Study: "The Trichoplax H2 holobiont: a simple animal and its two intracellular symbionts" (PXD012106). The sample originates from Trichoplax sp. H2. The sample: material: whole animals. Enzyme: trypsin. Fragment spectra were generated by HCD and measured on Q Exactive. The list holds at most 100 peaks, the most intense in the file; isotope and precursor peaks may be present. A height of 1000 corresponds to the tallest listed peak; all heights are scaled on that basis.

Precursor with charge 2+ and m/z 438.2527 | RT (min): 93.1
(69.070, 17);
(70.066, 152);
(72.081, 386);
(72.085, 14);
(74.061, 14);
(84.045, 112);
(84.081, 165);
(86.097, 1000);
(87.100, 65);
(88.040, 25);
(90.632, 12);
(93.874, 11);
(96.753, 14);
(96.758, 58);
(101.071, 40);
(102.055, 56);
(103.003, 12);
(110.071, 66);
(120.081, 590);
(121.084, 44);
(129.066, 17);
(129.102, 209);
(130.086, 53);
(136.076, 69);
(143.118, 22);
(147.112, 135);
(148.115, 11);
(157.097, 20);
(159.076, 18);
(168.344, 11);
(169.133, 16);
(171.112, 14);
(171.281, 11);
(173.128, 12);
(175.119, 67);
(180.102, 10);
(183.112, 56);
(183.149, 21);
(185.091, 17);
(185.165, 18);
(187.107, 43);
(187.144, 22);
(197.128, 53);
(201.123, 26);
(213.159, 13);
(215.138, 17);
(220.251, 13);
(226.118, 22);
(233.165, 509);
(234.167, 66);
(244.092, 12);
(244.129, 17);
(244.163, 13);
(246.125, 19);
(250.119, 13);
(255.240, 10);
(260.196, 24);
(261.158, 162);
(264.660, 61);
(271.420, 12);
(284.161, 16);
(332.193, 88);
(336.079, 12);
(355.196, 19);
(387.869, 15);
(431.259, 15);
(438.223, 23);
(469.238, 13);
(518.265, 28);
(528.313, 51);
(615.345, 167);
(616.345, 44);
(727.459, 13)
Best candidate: FISPVANK
Confidence: 99%
Mods: none | Calculated mass: 874.4913 Da | Error: -0.5 ppm | Intensity explained: 81% | Bonds covered: 6 of 7 | Observed mass: 874.491 Da
Labelled peaks: 147.112 = y1, 332.193 = y3, 431.259 = y4, 528.313 = y5, 264.660 = y5^2+, 261.158 = b2, 615.345 = b6, 129.102 = y1-18, 130.086 = y1-17, 244.129 = y2-17, 233.165 = a2, 143.118 = internal VA-28, 157.097 = internal SP-28, 169.133 = internal PV-28, 171.112 = internal VA, 173.128 = internal IS-28, 183.112 = internal IS-18, 185.091 = internal SP, 197.128 = internal PV, 201.123 = internal IS, 284.161 = internal SPV, 355.196 = internal SPVA, 70.066 = imm. P, 72.081 = imm. V, 84.081 = imm. K-17, 86.097 = imm. L/I, 120.081 = imm. F, 87.100 = imm. L/I M+1, 121.084 = imm. F M+1, 148.115 = y1 M+1, 234.167 = a2 M+1, 616.345 = b6 M+1